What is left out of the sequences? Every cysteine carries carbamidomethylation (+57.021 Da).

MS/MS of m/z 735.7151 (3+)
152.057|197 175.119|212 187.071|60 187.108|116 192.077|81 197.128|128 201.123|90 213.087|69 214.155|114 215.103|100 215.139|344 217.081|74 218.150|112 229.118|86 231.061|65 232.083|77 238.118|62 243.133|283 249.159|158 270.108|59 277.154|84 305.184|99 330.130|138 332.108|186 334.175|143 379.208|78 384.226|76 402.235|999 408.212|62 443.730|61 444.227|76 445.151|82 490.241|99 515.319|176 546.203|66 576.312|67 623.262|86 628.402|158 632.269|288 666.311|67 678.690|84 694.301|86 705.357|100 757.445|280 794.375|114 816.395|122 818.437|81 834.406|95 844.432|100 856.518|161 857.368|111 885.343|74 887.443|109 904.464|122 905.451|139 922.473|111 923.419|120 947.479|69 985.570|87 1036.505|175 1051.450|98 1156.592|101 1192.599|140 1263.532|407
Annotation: 218.15 y(2) +AK | 305.18 y(3) +S | 402.24 y(4) +P | 515.32 y(5) +I | 628.40 y(6) +I | 757.45 y(7) +E | 856.52 y(8) +V | 985.57 y(9) +E | 243.13 b(2) +LE | 705.36 b(7) | 818.44 b(8) +L | 947.48 b(9) +E | 201.12 y(2)-NH3 | 384.23 y(4)-H2O | 249.16 y(5)-H2O++ | 666.31 b(13)-H2O++ | 215.14 a(2) | 334.18 GYL internal
Sequence: LEGGKGYLEDGTEVEIIPSAK (99%)
PTMs: none
Molecular formula: C97H157N23O35
Monoisotopic mass: 2204.1212 Da
Precursor mass error: +1.0 ppm
Matched intensity: 40%
Bonds covered: 12 of 20
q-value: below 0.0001
From protein: Leucine--tRNA ligase (leuS, Q5LMY0)
Residues: 603-623
Organism: Ruegeria pomeroyi
Order not fixed by the main ion series: L1-E2, G3-Y7, D10-T12, A20-K21
Likely co-fragmented peptide: QIGAHLSGSALTDDVDVPDGHYAEDTMK [z=4] - 857.37 y(7) | 922.47 b(10) | 1051.45 y(9) | 1263.53 y(11)

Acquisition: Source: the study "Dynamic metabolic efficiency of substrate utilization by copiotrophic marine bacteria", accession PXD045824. Species in the dataset: Alteromonas macleodii and Ruegeria pomeroyi DSS-3. Sample details: strain: DSS-3; material: cells; medium: glucose + acetate. The protease here was trypsin. The mass spectrometer used for acquisition was Orbitrap Fusion.